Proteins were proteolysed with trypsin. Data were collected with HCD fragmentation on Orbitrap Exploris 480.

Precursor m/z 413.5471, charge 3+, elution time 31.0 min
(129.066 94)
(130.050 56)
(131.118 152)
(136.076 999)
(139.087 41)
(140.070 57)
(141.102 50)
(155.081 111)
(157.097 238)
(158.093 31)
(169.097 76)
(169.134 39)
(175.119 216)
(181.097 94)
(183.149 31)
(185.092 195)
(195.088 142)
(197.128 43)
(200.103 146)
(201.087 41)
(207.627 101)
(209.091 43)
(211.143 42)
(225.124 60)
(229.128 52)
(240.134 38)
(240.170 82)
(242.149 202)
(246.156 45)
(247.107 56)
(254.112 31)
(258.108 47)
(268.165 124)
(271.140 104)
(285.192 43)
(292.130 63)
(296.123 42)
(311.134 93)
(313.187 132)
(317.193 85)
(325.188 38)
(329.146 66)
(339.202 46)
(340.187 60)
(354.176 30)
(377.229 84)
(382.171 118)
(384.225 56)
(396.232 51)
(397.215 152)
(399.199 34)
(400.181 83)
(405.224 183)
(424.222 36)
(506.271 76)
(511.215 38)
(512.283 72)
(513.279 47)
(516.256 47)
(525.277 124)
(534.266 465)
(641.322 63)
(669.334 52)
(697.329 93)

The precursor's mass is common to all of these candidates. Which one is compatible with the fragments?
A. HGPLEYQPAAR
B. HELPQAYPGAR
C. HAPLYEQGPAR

The answer is A. b and y ions with a match: 8 for A, 2 for B and 2 for C.

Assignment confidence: 99%
Peak assignments: 136.076 -> imm. Y | 141.102 -> internal PA-CO | 155.081 -> internal GP | 158.093 -> y1-NH3 | 169.097 -> internal PA | 175.119 -> y1 | 183.149 -> internal PL-CO | 195.088 -> b2 | 207.627 -> y4++ | 211.143 -> internal PL | 229.128 -> y2-NH3 | 240.134 -> internal PAA | 246.156 -> y2 | 268.165 -> internal GPL | 292.130 -> internal YQ | 317.193 -> y3 | 340.187 -> internal PLE | 377.229 -> a4 | 396.232 -> y4-H2O | 397.215 -> y4-NH3 | 405.224 -> b4 | 506.271 -> a5 | 516.256 -> b5-H2O | 525.277 -> y5-NH3 | 534.266 -> b5 | 669.334 -> a6 | 697.329 -> b6